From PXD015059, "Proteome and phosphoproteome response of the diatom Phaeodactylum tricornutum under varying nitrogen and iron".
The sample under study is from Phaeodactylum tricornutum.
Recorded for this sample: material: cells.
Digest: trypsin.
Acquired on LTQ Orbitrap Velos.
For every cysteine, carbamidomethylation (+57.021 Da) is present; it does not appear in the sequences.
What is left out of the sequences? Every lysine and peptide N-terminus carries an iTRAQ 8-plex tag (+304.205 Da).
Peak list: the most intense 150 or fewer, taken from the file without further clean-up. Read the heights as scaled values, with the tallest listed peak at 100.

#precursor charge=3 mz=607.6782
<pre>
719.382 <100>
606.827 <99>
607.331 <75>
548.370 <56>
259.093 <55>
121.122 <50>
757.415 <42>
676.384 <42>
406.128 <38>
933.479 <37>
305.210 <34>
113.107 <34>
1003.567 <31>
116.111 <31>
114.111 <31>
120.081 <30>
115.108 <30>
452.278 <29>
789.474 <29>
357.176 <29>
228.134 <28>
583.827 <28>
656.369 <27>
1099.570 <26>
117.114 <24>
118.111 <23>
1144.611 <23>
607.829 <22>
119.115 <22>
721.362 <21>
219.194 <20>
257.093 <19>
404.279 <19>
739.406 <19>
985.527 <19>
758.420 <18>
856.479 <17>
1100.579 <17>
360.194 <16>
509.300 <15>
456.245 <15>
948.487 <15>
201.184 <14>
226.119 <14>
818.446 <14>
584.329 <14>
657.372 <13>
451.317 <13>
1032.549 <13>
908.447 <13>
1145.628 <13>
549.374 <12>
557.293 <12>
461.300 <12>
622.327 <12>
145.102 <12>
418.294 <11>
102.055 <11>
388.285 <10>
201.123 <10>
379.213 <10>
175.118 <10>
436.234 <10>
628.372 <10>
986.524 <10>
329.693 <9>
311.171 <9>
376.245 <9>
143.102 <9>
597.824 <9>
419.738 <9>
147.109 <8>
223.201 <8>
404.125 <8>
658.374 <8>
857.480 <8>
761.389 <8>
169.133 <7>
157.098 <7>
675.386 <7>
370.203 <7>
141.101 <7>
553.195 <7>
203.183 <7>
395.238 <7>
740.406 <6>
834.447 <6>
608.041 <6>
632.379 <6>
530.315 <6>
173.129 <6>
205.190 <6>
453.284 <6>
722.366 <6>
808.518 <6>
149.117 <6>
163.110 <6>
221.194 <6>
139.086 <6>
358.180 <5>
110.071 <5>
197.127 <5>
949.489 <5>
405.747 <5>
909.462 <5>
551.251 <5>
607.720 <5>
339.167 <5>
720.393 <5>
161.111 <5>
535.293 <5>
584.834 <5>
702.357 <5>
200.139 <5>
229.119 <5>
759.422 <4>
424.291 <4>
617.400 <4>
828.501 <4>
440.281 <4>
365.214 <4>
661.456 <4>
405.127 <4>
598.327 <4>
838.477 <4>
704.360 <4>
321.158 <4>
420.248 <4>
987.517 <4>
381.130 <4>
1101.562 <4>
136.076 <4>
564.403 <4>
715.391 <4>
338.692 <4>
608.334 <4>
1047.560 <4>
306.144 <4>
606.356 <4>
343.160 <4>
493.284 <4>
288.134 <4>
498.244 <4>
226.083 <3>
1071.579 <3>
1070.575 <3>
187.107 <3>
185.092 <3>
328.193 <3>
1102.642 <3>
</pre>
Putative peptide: VGSQLVN(deam)VPSFNVR, probability 99%
Formula: C74[13C]7H133N22[15N]O24
Theoretical neutral mass: 1820.0099 Da
Precursor mass error: +1.6 ppm
Matched intensity: 31%
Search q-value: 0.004
Measured neutral mass: 1820.013 Da
Fragment matches:
- 719.382: y6+
- 121.122: reporter ion
- 676.384: b4+
- 933.479: y8+
- 305.210: whole tag
- 113.107: reporter ion
- 1003.567: b7+
- 116.111: reporter ion
- 114.111: reporter ion
- 115.108: reporter ion
- 789.474: b5+
- 117.114: reporter ion
- 118.111: reporter ion
- 119.115: reporter ion
- 404.279: b1+
- 360.194: y6++
- 456.245: int(QLVN(deam))
- 818.446: y7+
- 1032.549: y9+
- 461.300: b2+
- 622.327: y5+
- 175.118: y1+
- 530.315: b3-H2O+
- 535.293: y4+
- 702.357: y6-NH3+
- 1102.642: b8+